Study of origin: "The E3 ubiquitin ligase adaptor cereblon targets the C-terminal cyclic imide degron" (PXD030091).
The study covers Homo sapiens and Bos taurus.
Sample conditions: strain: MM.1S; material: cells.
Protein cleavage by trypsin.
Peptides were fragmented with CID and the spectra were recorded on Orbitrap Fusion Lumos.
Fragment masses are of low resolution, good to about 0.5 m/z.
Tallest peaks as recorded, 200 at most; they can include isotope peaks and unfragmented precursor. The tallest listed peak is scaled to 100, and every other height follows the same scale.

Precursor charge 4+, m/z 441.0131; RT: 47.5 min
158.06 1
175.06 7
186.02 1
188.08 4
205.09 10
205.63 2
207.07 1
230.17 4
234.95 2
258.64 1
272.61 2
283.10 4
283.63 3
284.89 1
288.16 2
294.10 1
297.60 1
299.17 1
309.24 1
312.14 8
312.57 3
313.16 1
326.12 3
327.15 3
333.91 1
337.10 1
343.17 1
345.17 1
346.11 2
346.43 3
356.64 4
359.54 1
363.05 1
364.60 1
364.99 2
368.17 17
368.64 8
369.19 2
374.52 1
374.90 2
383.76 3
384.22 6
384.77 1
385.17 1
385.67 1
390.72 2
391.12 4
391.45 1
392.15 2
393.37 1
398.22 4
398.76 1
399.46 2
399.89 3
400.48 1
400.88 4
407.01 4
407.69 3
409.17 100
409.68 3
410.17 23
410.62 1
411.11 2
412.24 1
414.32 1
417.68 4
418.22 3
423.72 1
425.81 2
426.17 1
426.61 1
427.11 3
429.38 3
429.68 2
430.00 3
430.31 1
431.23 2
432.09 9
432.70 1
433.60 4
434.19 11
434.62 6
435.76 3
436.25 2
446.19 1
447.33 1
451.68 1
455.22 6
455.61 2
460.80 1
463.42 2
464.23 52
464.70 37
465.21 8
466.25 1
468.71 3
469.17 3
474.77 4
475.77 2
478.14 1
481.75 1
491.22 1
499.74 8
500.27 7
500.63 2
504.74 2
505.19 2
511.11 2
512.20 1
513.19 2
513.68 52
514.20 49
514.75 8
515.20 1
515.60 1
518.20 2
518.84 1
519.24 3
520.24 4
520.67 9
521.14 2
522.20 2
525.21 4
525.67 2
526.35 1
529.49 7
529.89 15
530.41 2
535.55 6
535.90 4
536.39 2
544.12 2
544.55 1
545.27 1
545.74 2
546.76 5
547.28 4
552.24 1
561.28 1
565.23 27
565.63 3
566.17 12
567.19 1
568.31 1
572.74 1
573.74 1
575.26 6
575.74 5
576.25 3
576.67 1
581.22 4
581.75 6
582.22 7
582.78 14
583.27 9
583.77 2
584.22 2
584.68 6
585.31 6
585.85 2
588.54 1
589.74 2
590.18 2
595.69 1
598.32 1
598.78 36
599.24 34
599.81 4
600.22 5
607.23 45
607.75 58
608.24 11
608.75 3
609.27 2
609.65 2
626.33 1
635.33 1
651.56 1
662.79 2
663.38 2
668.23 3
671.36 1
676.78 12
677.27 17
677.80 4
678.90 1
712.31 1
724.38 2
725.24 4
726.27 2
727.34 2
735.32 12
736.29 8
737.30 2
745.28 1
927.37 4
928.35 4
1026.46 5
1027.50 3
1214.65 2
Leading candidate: [TMT6plex]-HAAVLHVPAARPHR
Probability: 0.85
Other candidates: another sequence or form (prob. 0.15)
Modified residues: a TMT 6/10/11-plex tag on the N-terminus; Mass error: -2.3 ppm; Share of listed intensity explained: 20%; Bond coverage: 5 of 13; Protein: Protein unc-93 homolog A (UNC93A, A0AAA9SQV8); Organism: Bos taurus
Marked peaks: 175.06: y1+, 205.09: y3++, 312.14: y2+, 409.17: y3+, 520.67: y9++, 529.89: b13+++, 565.23: y4+, 598.78: b10++, 677.27: b11++